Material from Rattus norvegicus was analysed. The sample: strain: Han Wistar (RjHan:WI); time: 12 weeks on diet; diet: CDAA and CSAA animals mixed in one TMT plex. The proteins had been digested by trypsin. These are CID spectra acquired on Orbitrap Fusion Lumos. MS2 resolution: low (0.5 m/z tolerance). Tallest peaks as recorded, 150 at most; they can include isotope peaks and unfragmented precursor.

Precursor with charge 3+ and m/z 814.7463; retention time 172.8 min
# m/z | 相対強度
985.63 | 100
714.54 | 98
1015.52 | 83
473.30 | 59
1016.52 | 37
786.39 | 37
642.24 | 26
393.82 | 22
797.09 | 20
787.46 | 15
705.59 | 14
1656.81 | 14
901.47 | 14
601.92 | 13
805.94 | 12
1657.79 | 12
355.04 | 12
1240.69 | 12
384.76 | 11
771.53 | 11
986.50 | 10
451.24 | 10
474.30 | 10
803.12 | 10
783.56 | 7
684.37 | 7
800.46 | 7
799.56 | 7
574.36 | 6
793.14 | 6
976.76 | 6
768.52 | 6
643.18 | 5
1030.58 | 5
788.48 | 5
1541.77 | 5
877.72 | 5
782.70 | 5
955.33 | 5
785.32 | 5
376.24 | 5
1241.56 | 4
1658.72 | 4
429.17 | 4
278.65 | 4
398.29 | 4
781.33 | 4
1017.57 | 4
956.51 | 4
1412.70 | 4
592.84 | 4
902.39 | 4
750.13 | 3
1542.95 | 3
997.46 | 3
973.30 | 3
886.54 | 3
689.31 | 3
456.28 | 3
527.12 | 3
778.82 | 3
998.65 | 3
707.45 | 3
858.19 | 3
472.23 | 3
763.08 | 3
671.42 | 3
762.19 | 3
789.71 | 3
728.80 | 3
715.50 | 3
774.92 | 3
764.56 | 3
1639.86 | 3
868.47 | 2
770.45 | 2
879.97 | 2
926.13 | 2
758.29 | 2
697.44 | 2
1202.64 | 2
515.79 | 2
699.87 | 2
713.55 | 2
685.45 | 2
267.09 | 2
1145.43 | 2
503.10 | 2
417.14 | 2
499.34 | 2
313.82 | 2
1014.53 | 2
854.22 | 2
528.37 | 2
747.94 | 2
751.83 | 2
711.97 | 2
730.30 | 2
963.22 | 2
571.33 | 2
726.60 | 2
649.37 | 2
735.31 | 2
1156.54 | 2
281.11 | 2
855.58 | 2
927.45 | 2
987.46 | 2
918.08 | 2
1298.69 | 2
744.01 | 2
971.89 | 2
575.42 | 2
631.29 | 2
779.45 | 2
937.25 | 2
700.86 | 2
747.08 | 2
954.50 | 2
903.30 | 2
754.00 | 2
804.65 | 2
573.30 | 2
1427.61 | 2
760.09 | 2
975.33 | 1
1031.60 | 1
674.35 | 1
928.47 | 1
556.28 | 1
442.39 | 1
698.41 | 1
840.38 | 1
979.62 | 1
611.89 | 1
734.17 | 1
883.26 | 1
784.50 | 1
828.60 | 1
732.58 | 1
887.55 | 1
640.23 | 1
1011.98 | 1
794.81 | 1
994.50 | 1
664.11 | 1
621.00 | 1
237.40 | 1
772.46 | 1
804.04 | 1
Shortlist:
#1 (+229.16)-LLDLDSEPQGDEDPDTPK(+229.16) (0.99)
Theoretical neutral mass: 2441.2215 Da; Precursor mass error: -1.8 ppm; Intensity explained: 64%; Taxon: Rattus norvegicus; Measured neutral mass: 2441.217 Da; Residues whose order the peaks leave open: L1-L4, P8-Q9, G10-D11
Ions assigned: 376.24 (y1); 473.30 (y2); 574.36 (y3); 689.31 (y4); 786.39 (y5); 393.82 (y5^2); 901.47 (y6); 451.24 (y6^2); 1030.58 (y7); 515.79 (y7^2); 1202.64 (y9); 601.92 (y9^2); 714.54 (y11^2); 778.82 (y12^2); 879.97 (y14^2); 684.37 (b4); 799.56 (b5); 886.54 (b6); 1015.52 (b7); 1240.69 (b9); 1412.70 (b11); 1541.77 (b12); 771.53 (b12^2); 1656.81 (b13); 985.63 (b16^2); 671.42 (y4-18); 768.52 (y5-18); 705.59 (y11-18^2); 474.30 (y2 M+1); 575.42 (y3 M+1); 685.45 (b4 M+1); 787.46 (y5 M+1); 887.55 (b6 M+1); 902.39 (y6 M+1); 1016.52 (b7 M+1); 1031.60 (y7 M+1); 1241.56 (b9 M+1); 1542.95 (b12 M+1); 1657.79 (b13 M+1)